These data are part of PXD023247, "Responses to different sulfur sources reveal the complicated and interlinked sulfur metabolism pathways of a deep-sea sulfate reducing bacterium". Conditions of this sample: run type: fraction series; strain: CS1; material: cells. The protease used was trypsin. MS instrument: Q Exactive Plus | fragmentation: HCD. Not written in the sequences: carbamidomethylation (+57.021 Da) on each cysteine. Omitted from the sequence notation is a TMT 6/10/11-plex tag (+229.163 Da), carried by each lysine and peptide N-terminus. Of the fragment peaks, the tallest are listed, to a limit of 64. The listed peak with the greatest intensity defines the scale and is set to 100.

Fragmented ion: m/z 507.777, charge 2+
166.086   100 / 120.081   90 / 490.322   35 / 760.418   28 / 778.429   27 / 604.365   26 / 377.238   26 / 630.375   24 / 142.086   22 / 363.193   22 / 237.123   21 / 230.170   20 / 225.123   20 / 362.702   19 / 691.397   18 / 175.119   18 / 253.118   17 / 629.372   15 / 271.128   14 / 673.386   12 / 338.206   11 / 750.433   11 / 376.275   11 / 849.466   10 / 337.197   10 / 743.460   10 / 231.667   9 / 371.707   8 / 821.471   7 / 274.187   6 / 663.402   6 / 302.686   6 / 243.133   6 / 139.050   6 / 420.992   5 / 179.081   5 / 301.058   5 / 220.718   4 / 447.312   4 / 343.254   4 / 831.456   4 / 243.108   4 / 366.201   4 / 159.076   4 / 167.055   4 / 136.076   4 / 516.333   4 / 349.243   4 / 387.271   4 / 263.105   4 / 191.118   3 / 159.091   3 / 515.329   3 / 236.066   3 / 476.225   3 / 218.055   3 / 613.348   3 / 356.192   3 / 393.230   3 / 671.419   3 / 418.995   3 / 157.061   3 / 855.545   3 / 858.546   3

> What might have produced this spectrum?
FLNSSAF
Confidence in the match: firm

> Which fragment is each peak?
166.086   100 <y1> / 120.081   90 <F immonium> / 490.322   35 <b2> / 760.418   28 <b5-18> / 778.429   27 <b5> / 604.365   26 <b3> / 377.238   26 <b1> / 630.375   24 <unknown> / 142.086   22 <unknown> / 363.193   22 <unknown> / 237.123   21 <y2> / 230.170   20 <tag ion> / 225.123   20 <unknown> / 362.702   19 <unknown> / 691.397   18 <b4> / 175.119   18 <unknown> / 253.118   17 <unknown> / 629.372   15 <unknown> / 271.128   14 <unknown> / 673.386   12 <b4-18> / 338.206   11 <unknown> / 750.433   11 <a5> / 376.275   11 <unknown> / 849.466   10 <b6> / 337.197   10 <unknown> / 743.460   10 <unknown> / 231.667   9 <unknown> / 371.707   8 <unknown> / 821.471   7 <a6> / 274.187   6 <unknown> / 663.402   6 <a4> / 302.686   6 <unknown> / 243.133   6 <unknown> / 139.050   6 <unknown> / 420.992   5 <unknown> / 179.081   5 <unknown> / 301.058   5 <unknown> / 220.718   4 <unknown> / 447.312   4 <unknown> / 343.254   4 <unknown> / 831.456   4 <b6-18> / 243.108   4 <unknown> / 366.201   4 <unknown> / 159.076   4 <SA internal> / 167.055   4 <unknown> / 136.076   4 <unknown> / 516.333   4 <unknown> / 349.243   4 <a1> / 387.271   4 <unknown> / 263.105   4 <unknown> / 191.118   3 <unknown> / 159.091   3 <unknown> / 515.329   3 <unknown> / 236.066   3 <unknown> / 476.225   3 <unknown> / 218.055   3 <unknown> / 613.348   3 <unknown> / 356.192   3 <unknown> / 393.230   3 <unknown> / 671.419   3 <unknown> / 418.995   3 <unknown> / 157.061   3 <unknown> / 855.545   3 <unknown> / 858.546   3 <unknown>

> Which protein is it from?
EAL domain-containing protein (E8L03_15820, A0ABX6NI41), residues 244 to 250; number of other genes with the same peptide: 1.